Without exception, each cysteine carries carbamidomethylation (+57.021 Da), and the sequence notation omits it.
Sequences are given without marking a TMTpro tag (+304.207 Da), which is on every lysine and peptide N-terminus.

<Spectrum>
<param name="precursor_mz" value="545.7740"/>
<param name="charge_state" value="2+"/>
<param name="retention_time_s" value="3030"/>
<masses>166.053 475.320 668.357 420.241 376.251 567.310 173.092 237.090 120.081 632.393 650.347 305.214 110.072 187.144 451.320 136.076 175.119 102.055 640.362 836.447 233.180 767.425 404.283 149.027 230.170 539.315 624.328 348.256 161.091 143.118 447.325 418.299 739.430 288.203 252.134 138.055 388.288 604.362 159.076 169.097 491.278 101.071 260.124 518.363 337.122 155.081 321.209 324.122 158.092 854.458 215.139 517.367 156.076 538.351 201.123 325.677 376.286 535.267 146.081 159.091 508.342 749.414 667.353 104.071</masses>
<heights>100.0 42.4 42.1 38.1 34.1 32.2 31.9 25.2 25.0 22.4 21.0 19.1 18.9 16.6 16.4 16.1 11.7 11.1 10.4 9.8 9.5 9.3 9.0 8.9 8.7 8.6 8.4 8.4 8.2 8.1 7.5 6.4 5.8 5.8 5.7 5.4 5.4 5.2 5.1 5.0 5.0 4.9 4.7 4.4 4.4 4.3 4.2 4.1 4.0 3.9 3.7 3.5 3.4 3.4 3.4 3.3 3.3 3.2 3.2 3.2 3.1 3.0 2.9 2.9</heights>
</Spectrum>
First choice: DFTVSAM[+15.9949]
ID confidence: high
Elemental formula: C41[13C]7H76N8[15N]2O16S
Calculated mass: 1089.5337 Da
Mass error: -0.2 ppm
Cleavages seen: 6 of 6
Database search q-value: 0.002
Protein's organism: Homo sapiens
Peptide ends: one end was not made by the enzyme
Ion assignments: 166.053 (y1), 668.357 (b3), 420.241 (b1), 567.310 (b2), 173.092 (y2-CH4SO), 237.090 (y2), 120.081 (F immonium), 650.347 (b3-H2O), 305.214 (intact tag), 102.055 (y1-CH4SO), 640.362 (a3), 836.447 (b5-H2O), 767.425 (b4), 539.315 (a2), 739.430 (a4), 159.076 (int(SA)), 260.124 (y3-CH4SO), 324.122 (y3), 854.458 (b5), 201.123 (int(TV)), 749.414 (b4-H2O)

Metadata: The sample material stems from Homo sapiens. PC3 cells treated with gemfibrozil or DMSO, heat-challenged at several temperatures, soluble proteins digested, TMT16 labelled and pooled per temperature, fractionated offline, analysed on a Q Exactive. The sample: strain: PC3; fraction: 5. Proteolysis was carried out with trypsin. The mass spectrometer used was Q Exactive, with HCD as the fragmentation method.